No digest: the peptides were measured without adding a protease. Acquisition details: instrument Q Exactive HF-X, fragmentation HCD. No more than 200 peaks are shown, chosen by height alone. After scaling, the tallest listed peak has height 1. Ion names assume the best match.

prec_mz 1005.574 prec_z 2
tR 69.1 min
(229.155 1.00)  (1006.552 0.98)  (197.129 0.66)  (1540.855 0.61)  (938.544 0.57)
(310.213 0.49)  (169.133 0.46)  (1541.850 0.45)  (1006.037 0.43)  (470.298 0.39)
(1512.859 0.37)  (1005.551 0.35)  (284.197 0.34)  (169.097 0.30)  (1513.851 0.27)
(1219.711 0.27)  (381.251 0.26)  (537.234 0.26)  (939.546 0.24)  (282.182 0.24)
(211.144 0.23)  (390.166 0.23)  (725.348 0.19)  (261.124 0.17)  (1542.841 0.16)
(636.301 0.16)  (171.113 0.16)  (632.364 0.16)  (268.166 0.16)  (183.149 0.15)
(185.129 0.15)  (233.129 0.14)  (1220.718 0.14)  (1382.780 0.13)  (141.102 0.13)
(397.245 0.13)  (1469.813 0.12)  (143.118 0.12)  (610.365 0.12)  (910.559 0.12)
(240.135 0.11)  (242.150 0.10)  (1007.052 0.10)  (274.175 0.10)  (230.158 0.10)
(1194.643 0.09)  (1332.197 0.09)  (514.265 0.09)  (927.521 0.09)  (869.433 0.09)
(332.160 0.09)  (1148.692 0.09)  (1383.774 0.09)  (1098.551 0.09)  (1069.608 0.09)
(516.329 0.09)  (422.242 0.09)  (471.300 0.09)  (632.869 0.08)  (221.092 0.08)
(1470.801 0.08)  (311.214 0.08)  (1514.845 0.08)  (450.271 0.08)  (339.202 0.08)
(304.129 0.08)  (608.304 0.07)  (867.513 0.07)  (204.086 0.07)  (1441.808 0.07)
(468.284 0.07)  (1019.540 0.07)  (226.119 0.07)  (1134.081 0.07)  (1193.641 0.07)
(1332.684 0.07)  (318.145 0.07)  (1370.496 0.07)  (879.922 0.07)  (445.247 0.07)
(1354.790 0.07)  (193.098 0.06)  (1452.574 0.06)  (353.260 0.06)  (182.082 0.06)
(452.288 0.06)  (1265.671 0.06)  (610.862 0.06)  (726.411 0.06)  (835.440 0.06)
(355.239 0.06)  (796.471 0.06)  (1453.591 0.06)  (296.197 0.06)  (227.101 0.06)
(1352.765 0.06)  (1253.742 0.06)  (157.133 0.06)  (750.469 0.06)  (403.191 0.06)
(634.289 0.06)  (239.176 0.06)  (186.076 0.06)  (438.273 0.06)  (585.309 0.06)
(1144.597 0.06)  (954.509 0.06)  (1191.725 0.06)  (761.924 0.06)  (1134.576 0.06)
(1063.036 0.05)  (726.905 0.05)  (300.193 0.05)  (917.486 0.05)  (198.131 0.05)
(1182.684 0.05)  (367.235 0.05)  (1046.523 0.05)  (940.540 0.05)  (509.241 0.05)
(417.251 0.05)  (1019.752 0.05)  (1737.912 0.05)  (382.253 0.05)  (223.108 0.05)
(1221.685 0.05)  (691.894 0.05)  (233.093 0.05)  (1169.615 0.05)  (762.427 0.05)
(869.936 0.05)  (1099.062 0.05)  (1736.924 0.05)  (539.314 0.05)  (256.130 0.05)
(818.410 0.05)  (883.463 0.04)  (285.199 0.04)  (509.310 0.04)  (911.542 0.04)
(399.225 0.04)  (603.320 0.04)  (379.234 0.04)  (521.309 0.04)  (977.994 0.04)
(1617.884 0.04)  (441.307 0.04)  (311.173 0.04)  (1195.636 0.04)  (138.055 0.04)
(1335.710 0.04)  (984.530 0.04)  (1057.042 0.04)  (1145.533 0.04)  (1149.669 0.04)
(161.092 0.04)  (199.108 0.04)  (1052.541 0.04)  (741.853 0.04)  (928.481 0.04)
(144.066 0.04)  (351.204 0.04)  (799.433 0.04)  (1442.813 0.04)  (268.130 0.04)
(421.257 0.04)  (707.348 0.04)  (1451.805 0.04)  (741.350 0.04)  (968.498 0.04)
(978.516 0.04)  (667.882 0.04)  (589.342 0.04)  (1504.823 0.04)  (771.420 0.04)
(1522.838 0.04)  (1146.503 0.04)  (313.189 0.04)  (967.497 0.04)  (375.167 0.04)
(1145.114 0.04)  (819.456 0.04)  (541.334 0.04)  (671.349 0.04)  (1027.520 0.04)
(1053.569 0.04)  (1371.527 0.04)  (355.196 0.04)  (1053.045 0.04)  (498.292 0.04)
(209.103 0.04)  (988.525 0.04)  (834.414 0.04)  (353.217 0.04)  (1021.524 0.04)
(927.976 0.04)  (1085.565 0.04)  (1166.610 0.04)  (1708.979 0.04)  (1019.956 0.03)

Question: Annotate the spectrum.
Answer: y2 +AA at 161.092, y3 +L at 274.175, y5 +PV at 470.298, y6 +A at 541.334, y15 at 1441.808, y16 +A at 1512.859, y19++ +PLV at 911.542, b4 at 399.225, b5 +V at 498.292, b8 +AAR at 796.471, b9 +A at 867.513, b10 +A at 938.544, b12 +PL at 1148.692, b13 +A at 1219.711, b13++ at 610.365, b14 +Y at 1382.780, b14++ at 691.894, b15 +S at 1469.813, b16 +A at 1540.855, b17++ +P at 819.456, y14-H2O at 1352.765, b3-H2O at 268.130, b15-H2O at 1451.805, b15-H2O++ at 726.411, b16-H2O at 1522.838, b16-H2O++ at 761.924, a13 at 1191.725, a14 at 1354.790, AAP internal at 240.135, VAA internal at 242.150, SAP internal at 256.130, APV internal at 268.166, APL internal at 282.182, LVA internal at 284.197, PLV internal at 310.213, AAPL internal at 353.217, SAPV internal at 355.196, PLVA internal at 381.251, PLAY internal at 445.247, PLVAA internal at 452.288, LVA internal isotope at 285.199, PLV internal isotope at 311.214, PLVA internal isotope at 382.253, y5 isotope at 471.300, b13++ isotope at 610.862, b16-H2O++ isotope at 762.427, b10 isotope at 939.546, b13 isotope at 1220.718, b14 isotope at 1383.774, y15 isotope at 1442.813, y16 isotope at 1513.851, y16 2nd isotope at 1514.845, b16 isotope at 1541.850, b16 2nd isotope at 1542.841

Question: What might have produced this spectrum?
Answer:
1) STPLVAARAAPLAYSAPVLAA (confident, 99%)

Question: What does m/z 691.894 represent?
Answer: The identity of the m/z 691.894 peak is b14++: the first 14 residues (STPLVAARAAPLAY), charge 2+.